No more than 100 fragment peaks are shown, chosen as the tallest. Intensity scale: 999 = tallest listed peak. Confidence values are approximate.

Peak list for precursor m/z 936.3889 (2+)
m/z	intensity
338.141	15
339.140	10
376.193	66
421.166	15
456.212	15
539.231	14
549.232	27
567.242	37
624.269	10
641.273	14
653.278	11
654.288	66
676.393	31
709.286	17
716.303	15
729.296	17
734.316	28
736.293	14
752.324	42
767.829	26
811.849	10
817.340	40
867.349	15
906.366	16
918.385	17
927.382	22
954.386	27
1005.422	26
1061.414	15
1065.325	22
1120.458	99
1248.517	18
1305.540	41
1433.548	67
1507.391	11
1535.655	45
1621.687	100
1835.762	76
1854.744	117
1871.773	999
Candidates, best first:
1. SYSTQGQN[+0.9840]STYDYSNR: high
Formula: C77H110N22O33; Precursor mass error: +1.4 ppm; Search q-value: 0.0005; Taxon: Flavobacterium johnsoniae; Measured neutral mass: 1870.763 Da; Order not fixed by the main ion series: S1-Y2, T4-Q5, D12-Y13, S14-R16
Peak annotations: 376.193 y3 +SNR | 654.288 y5 +DY | 817.340 y6 +Y | 918.385 y7 +T | 1005.422 y8 +S | 1120.458 y9 +N[+0.9840] | 1248.517 y10 +Q | 1305.540 y11 +G | 653.278 y11^2 | 767.829 y13^2 +TQ | 1621.687 y14 +S | 338.141 b3 +SYS | 567.242 b5 +TQ | 624.269 b6 +G | 752.324 b7 +Q | 867.349 b8 +N[+0.9840] | 954.386 b9 +S | 421.166 b4-H2O | 549.232 b5-H2O | 734.316 b7-H2O | 927.382 parent-H2O^2 | 1871.773 parent

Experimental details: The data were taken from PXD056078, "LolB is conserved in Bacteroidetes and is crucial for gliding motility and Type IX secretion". Source species: Flavobacterium johnsoniae. Protein cleavage by trypsin. The experiment used timsTOF Pro as its mass spectrometer.